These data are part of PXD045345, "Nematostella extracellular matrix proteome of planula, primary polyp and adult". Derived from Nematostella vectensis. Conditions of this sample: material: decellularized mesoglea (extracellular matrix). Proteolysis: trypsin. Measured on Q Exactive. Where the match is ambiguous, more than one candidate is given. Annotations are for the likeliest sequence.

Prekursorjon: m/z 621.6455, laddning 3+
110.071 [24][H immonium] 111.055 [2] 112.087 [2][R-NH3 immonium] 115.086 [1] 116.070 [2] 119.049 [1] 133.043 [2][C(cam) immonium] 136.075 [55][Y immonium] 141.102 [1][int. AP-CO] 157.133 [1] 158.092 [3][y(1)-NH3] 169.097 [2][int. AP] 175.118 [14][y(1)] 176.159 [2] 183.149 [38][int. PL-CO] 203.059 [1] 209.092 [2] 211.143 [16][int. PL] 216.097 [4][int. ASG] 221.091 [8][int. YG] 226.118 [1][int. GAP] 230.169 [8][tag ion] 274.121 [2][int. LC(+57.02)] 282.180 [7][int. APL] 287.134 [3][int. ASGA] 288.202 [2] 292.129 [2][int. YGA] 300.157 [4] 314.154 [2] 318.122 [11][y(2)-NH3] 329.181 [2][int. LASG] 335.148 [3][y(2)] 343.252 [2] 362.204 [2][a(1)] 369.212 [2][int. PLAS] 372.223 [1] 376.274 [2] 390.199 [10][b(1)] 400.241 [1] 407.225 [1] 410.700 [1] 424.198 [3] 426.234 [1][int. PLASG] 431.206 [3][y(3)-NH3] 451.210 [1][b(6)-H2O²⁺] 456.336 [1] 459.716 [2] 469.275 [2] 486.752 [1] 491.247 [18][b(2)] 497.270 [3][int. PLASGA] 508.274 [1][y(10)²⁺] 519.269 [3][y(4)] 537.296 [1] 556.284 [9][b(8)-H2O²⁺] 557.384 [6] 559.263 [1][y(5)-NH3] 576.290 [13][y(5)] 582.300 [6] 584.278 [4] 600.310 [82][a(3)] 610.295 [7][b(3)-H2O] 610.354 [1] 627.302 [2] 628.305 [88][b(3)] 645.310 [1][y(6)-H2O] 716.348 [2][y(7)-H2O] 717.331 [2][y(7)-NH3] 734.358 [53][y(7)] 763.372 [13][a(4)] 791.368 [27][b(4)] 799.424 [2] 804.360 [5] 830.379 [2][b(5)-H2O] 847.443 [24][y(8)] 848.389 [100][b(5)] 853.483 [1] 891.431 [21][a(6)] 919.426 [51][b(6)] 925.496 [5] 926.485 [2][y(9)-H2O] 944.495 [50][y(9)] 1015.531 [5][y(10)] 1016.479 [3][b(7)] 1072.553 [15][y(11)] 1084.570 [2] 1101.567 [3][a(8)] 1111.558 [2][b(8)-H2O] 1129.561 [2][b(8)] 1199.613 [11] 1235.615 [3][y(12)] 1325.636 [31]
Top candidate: (+229.16)-C(+57.02)THYGAPLASGALC(+57.02)R
Certainty: firm, 99%
Formula: C76[13C]4H128N23[15N]O23S2
Calculated mass: 1861.9130 Da
Precursor error: +0.9 ppm
Share of listed intensity explained: 88%
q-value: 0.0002
Protein's organism: Nematostella vectensis
Order not fixed by the main ion series: A9-S10, A12-L13